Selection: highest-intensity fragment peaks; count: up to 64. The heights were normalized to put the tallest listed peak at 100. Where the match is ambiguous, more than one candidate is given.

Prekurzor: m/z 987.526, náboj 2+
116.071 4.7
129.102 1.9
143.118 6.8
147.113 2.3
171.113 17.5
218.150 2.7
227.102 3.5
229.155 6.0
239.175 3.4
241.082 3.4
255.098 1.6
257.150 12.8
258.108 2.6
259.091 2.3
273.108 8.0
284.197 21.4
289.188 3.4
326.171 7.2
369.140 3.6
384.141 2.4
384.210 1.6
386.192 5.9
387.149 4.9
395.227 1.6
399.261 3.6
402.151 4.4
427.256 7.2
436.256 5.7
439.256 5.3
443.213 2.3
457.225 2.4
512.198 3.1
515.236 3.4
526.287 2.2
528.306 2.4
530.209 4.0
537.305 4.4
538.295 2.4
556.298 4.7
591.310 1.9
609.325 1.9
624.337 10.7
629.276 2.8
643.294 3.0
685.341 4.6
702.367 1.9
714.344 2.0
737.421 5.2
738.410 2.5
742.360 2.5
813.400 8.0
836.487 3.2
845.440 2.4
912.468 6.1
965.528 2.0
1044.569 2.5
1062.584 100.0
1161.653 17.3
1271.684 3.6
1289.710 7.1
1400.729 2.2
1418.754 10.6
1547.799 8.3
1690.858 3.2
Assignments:
m/z 129.102: y1-H2O
m/z 143.118: a2
m/z 147.113: y1
m/z 171.113: b2
m/z 218.150: y2
m/z 227.102: int PE
m/z 229.155: int LE[Methyl]-CO
m/z 241.082: int EE-H2O
m/z 255.098: int E[Methyl]E-H2O
m/z 257.150: int LE[Methyl]
m/z 258.108: int EQ
m/z 259.091: int EE
m/z 273.108: int E[Methyl]E
m/z 284.197: b3
m/z 289.188: y3
m/z 326.171: int VPE
m/z 369.140: int EEQ-H2O
m/z 384.141: int E[Methyl]EE-H2O
m/z 386.192: int LE[Methyl]E
m/z 387.149: int EEQ
m/z 399.261: a4
m/z 402.151: int E[Methyl]EE
m/z 427.256: b4
m/z 436.256: y4
m/z 439.256: int PEVL
m/z 515.236: int LE[Methyl]EE
m/z 526.287: int PEVLS
m/z 528.306: a5
m/z 530.209: int E[Methyl]EEQ
m/z 537.305: y5
m/z 556.298: b5
m/z 624.337: y6
m/z 685.341: b6
m/z 737.421: y7
m/z 813.400: b7
m/z 836.487: y8
m/z 912.468: b8
m/z 965.528: y9
m/z 1044.569: y10-H2O
m/z 1062.584: y10
m/z 1161.653: y11
m/z 1289.710: y12
m/z 1418.754: y13
m/z 1547.799: y14
m/z 1690.858: y15
Match: AVLE[Methyl]EEQVPEVLSTFAAK (prob. 0.90)
Calculated monoisotopic mass: 1973.0357 Da; Matched intensity: 88%; Cleavages seen: 16 of 17; From protein: Glutamate--tRNA ligase (gltX, P22250); Protein's organism: Bacillus subtilis; Stretches of unproven order: A1-V2

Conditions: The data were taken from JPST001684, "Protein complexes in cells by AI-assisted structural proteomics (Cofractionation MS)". Organism(s): Bacillus subtilis subsp. subtilis str. 168. Sample conditions: strain: 168. Cleavage enzyme: trypsin. The instrument in this experiment was Q Exactive.